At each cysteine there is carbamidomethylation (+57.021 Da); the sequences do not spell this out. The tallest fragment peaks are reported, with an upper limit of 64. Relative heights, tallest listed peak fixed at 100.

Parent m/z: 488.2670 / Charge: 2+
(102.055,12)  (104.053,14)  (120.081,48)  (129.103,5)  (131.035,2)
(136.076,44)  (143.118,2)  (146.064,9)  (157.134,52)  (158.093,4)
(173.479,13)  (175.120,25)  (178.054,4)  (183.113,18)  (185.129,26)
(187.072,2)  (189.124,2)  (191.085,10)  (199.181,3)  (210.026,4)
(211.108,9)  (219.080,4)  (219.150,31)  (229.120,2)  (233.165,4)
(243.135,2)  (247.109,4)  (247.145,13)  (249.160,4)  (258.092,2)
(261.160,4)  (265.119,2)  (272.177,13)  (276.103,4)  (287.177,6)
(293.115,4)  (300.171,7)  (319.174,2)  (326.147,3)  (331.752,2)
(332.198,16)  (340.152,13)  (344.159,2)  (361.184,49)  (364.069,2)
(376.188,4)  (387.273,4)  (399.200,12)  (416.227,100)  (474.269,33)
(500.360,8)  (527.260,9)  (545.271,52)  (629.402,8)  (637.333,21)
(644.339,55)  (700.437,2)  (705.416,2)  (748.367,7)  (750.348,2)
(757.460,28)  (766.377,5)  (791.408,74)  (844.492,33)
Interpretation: ALFVEPGSR (0.99)
Modified residues: none
Elemental formula: C44H70N12O13
Protein match: Conserved domain protein (DVU_0907, Q72DM2)
Position in protein: 217-225
Protein's organism: Nitratidesulfovibrio vulgaris
Interpreted peaks: 102.06 [E immonium] | 120.08 [F immonium] | 157.13 [a2] | 158.09 [y1-NH3] | 175.12 [y1] | 185.13 [b2] | 211.11 [internal VE-H2O] | 219.15 [internal FV-CO] | 229.12 [internal VE] | 233.17 [internal LF-CO] | 247.15 [internal FV] | 261.16 [internal LF] | 319.17 [y3] | 332.20 [b3] | 376.19 [internal FVE] | 399.20 [y4-NH3] | 416.23 [y4] | 527.26 [y5-H2O] | 545.27 [y5] | 644.34 [y6] | 791.41 [y7]

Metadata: The sample was obtained from Nitratidesulfovibrio vulgaris str. Hildenborough. Experimental condition: strain: Hildenborough DSM 644; material: whole cell pellet; treatment: no sulfamethoxazole; dose: 0 µM; medium: hydrogen, acetate, sulfate; time: day 31, late stationary phase; extract: tryptic digest of crude extract. The protein sample was treated with trypsin for digestion. Run on Orbitrap Fusion, fragmented with HCD.